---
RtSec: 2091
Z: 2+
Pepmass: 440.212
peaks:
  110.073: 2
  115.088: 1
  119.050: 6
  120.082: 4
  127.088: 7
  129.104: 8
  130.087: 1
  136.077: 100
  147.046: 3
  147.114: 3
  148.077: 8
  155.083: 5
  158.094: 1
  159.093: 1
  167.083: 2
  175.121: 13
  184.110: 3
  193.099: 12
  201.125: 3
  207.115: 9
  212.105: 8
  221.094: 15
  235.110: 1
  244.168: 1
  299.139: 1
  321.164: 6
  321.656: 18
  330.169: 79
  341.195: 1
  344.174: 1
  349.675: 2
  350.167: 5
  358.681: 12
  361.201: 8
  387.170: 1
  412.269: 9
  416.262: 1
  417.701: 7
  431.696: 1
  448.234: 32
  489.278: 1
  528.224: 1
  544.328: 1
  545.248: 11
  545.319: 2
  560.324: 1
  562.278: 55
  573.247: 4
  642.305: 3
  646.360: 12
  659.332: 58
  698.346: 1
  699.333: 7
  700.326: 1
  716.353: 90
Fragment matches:
* 175.121 = y1+
* 361.201 = y2+
* 448.234 = y3+
* 562.278 = y4+
* 659.332 = y5+
* 330.169 = y5++
* 716.353 = y6+
* 358.681 = y6++
* 221.094 = b2+
* 158.094 = y1-NH3+
* 344.174 = y2-NH3+
* 545.248 = y4-NH3+
* 642.305 = y5-NH3+
* 321.164 = y5-H2O++
* 321.656 = y5-NH3++
* 698.346 = y6-H2O+
* 699.333 = y6-NH3+
* 349.675 = y6-H2O++
* 350.167 = y6-NH3++
* 193.099 = a2+
* 431.696 = precursor-NH3++
* 127.088 = int(GP-CO)
* 155.083 = int(GP)
* 184.110 = int(PN-CO)
* 212.105 = int(PN)
* 299.139 = int(PNS)
* 136.077 = immonium Y
* 159.093 = immonium W
Sequences that fit:
1. YGPNSWR	confident, 99%
Modified residues: none; Explained intensity: 85%; Cleavages seen: 6 of 6; Organism: Homo sapiens; Precursor neutral mass: 878.409 Da; Residues whose order the peaks leave open: none

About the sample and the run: Organism(s): Homo sapiens. The digestion used trypsin. The data were collected using HCD fragmentation.